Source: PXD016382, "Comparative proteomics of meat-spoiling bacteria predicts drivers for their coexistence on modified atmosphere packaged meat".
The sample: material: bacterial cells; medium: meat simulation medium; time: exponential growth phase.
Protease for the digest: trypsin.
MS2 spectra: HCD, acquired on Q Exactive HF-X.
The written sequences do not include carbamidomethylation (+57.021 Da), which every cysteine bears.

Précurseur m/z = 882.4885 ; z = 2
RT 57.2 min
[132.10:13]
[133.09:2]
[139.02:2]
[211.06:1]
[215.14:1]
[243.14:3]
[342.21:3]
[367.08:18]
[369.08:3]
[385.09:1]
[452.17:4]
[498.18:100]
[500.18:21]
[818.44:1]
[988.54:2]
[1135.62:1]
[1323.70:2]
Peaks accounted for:
818.44: y7
988.54: y9 +GL
1135.62: y10 +F
1323.70: y12 +ST
243.14: b2 +EL
342.21: b3 +V
215.14: a2
Suggested sequence: ELVVSTFGLSEDIVQK
Certainty: 0.90
Close rivals: none found
Modifications: none | Elemental formula: C79H130N18O27 | Precursor mass error: +15.4 ppm | Matched intensity: 8% | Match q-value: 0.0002 | Organism: Carnobacterium maltaromaticum | Residues the ladder does not order: E1-L2, S5-T6, G8-L9, S10-K16